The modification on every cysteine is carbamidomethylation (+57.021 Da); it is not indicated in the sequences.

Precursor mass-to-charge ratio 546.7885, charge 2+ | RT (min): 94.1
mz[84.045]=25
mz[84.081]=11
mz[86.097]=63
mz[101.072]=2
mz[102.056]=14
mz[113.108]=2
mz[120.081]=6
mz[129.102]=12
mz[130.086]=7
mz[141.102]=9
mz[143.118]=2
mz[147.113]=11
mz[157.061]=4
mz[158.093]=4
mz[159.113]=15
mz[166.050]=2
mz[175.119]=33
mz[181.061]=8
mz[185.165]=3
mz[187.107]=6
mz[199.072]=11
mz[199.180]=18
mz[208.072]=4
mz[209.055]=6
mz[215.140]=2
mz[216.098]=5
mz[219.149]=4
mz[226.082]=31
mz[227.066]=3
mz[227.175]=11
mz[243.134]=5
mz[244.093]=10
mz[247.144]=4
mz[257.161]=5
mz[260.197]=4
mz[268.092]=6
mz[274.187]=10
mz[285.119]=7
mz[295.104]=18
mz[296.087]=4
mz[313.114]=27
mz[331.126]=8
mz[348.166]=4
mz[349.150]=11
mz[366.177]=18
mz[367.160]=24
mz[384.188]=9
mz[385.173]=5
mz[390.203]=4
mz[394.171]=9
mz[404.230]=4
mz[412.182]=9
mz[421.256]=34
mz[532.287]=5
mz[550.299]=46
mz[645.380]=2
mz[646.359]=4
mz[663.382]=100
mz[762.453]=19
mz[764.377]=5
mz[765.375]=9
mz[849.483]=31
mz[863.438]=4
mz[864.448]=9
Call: ENSVLEFVR
Probability correct: 99%
Precursor mass error: +1.2 ppm
Explained intensity: 66%
Cleavages seen: 7 of 8
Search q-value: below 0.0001
Peak assignments:
mz[84.045]=25 <E-H2O immonium>
mz[84.081]=11 <none>
mz[86.097]=63 <L/I immonium>
mz[101.072]=2 <none>
mz[102.056]=14 <a1>
mz[113.108]=2 <none>
mz[120.081]=6 <F immonium>
mz[129.102]=12 <none>
mz[130.086]=7 <none>
mz[141.102]=9 <none>
mz[143.118]=2 <none>
mz[147.113]=11 <none>
mz[157.061]=4 <none>
mz[158.093]=4 <y1-NH3>
mz[159.113]=15 <internal SV-CO>
mz[166.050]=2 <none>
mz[175.119]=33 <y1>
mz[181.061]=8 <none>
mz[185.165]=3 <none>
mz[187.107]=6 <internal SV>
mz[199.072]=11 <none>
mz[199.180]=18 <none>
mz[208.072]=4 <none>
mz[209.055]=6 <none>
mz[215.140]=2 <internal LE-CO>
mz[216.098]=5 <a2>
mz[219.149]=4 <internal FV-CO>
mz[226.082]=31 <b2-H2O>
mz[227.066]=3 <b2-NH3>
mz[227.175]=11 <none>
mz[243.134]=5 <internal LE>
mz[244.093]=10 <b2>
mz[247.144]=4 <internal FV>
mz[257.161]=5 <y2-NH3>
mz[260.197]=4 <none>
mz[268.092]=6 <none>
mz[274.187]=10 <y2>
mz[285.119]=7 <none>
mz[295.104]=18 <none>
mz[296.087]=4 <none>
mz[313.114]=27 <b3-H2O>
mz[331.126]=8 <b3>
mz[348.166]=4 <none>
mz[349.150]=11 <none>
mz[366.177]=18 <none>
mz[367.160]=24 <none>
mz[384.188]=9 <none>
mz[385.173]=5 <none>
mz[390.203]=4 <internal LEF>
mz[394.171]=9 <none>
mz[404.230]=4 <y3-NH3>
mz[412.182]=9 <b4-H2O>
mz[421.256]=34 <y3>
mz[532.287]=5 <y4-H2O>
mz[550.299]=46 <y4>
mz[645.380]=2 <none>
mz[646.359]=4 <y5-NH3>
mz[663.382]=100 <y5>
mz[762.453]=19 <y6>
mz[764.377]=5 <none>
mz[765.375]=9 <none>
mz[849.483]=31 <y7>
mz[863.438]=4 <none>
mz[864.448]=9 <none>

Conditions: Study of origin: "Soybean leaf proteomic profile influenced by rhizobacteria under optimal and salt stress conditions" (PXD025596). Taxonomy: Glycine max. Sample conditions: material: leaf; setting: growth chamber, vermiculite; time: 28 days after planting. Digestion was done with trypsin. For these measurements the instrument was Q Exactive HF.